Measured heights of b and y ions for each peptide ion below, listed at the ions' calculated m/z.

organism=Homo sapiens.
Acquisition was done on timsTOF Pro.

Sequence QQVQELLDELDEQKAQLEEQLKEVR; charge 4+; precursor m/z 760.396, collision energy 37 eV
403.230		78.8 <y3>
531.325		47.5 <y4>
671.870		88.1 <y11^2+>
726.378		54.2 <b6>
735.917		100.0 <y12^2+>
772.468		50.0 <y6>
799.947		66.9 <y13^2+>
921.981		65.2 <y15^2+>
978.523		70.4 <y16^2+>
1069.534		55.1 <b18^2+>
1100.558		94.9 <y18^2+>
1157.100		52.5 <y19^2+>
1213.642		67.8 <y20^2+>
1342.733		65.2 <y11>

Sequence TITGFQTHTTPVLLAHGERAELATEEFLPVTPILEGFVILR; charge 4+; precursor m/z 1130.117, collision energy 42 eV
373.208		92.4 <b4>
401.287		51.7 <y3>
500.355		50.0 <y4>
578.858		66.1 <y10^2+>
704.445		55.1 <y6>
727.443		88.1 <y13^2+>
755.917		79.6 <b14^2+>
783.984		40.7 <y14^2+>
922.040		42.4 <y16^2+>
946.572		24.6 <y8>
952.997		63.6 <b18^2+>
1131.087		100.0 <b21^2+>
1156.709		45.8 <y10>
1257.757		19.5 <y11>
1273.672		87.3 <b24^2+>
1402.714		47.5 <b26^2+>
1453.878		37.3 <y13>
1476.249		50.0 <b27^2+>
1532.791		69.5 <b28^2+>

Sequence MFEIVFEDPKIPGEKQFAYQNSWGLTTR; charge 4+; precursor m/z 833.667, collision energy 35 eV
279.116		42.3 <b2>
367.203		71.5 <y6^2+>
377.214		29.9 <y3>
408.159		100.0 <b3>
467.741		38.0 <y8^2+>
490.298		59.1 <y4>
521.243		75.9 <b4>
547.320		61.3 <y5>
620.311		17.5 <b5>
675.344		29.2 <b11^2+>
733.399		61.3 <y6>
767.380		42.3 <b6>
820.431		53.3 <y7>
934.474		27.7 <y8>
991.990		57.7 <y17^2+>
1011.449		29.9 <b8>
1018.514		72.3 <b17^2+>
1048.532		70.1 <y18^2+>
1054.032		80.3 <b18^2+>
1062.533		64.9 <y9>
1161.105		46.7 <y20^2+>
1225.596		57.7 <y10>
1236.597		29.2 <b10>
1300.130		51.8 <b22^2+>
1349.681		24.8 <b11>
1443.702		38.7 <y12>

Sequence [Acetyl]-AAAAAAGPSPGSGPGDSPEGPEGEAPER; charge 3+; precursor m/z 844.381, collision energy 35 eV
327.166		54.5 <b4>
398.203		63.0 <b5>
401.214		38.3 <y3>
469.241		89.6 <b6>
526.262		29.2 <b7>
584.267		74.7 <y11^2+>
658.315		47.4 <y6>
762.334		35.7 <y15^2+>
787.358		52.0 <y7>
864.421		62.4 <b11>
884.411		29.9 <y8>
911.398		100.0 <y19^2+>
1003.440		57.8 <y21^2+>
1031.951		41.6 <y22^2+>
1067.470		24.0 <y23^2+>
1070.475		27.9 <y10>
1138.507		60.4 <y25^2+>
1167.528		41.6 <y11>
1254.560		43.5 <y12>
1580.682		44.2 <y16>

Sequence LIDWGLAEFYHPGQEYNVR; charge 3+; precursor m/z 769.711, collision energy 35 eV
227.175		23.5 <b2>
342.202		29.9 <b3>
481.738		44.4 <y8^2+>
528.282		35.1 <b4>
550.268		38.8 <y9^2+>
551.294		24.6 <y4>
585.303		41.0 <b5>
631.799		34.0 <y10^2+>
673.332		4.8 <b11^2+>
680.336		17.5 <y5>
698.387		16.0 <b6>
705.333		43.7 <y11^2+>
769.855		30.2 <y12^2+>
805.373		58.2 <y13^2+>
808.395		3.4 <y6>
861.915		28.7 <y14^2+>
865.416		21.6 <y7>
890.426		70.9 <y15^2+>
898.467		22.0 <b8>
962.469		31.7 <y8>
983.466		46.3 <y16^2+>
1040.979		100.0 <y17^2+>
1097.521		34.3 <y18^2+>
1099.528		17.5 <y9>
1262.591		29.1 <y10>

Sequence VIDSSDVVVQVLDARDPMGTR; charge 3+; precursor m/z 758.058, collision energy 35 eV
328.187		67.6 <b3>
452.227		100.0 <y8^2+>
561.281		52.4 <y5>
617.278		74.3 <b6>
679.846		62.8 <y12^2+>
716.346		57.1 <b7>
729.380		67.6 <y13^2+>
778.914		70.5 <y14^2+>
828.448		92.4 <y15^2+>
885.962		83.8 <y16^2+>
903.447		72.4 <y8>
929.478		78.1 <y17^2+>
972.994		20.9 <y18^2+>
1030.507		84.8 <y19^2+>
1049.528		27.6 <b20^2+>
1087.050		62.8 <y20^2+>

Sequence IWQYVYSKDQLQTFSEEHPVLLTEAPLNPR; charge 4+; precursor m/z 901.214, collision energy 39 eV
300.171		68.0 <b2>
499.299		48.3 <y4>
591.293		32.6 <b4>
592.293		41.5 <b9^2+>
596.352		34.7 <y5>
667.389		40.1 <y6>
690.361		100.0 <b5>
728.917		34.0 <y13^2+>
796.431		46.9 <y7>
975.010		93.2 <y17^2+>
1010.563		32.0 <y9>
1089.563		66.0 <y19^2+>
1146.105		31.3 <y20^2+>
1210.134		72.8 <y21^2+>
1311.637		13.6 <b10>

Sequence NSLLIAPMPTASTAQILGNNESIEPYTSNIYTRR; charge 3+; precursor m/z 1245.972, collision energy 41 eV
315.166		9.0 <b3>
428.250		100.0 <b4>
541.334		91.0 <b5>
595.331		100.0 <y4>
612.372		74.0 <b6>
1297.682		9.0 <b13>
1562.772		72.0 <y28^2+>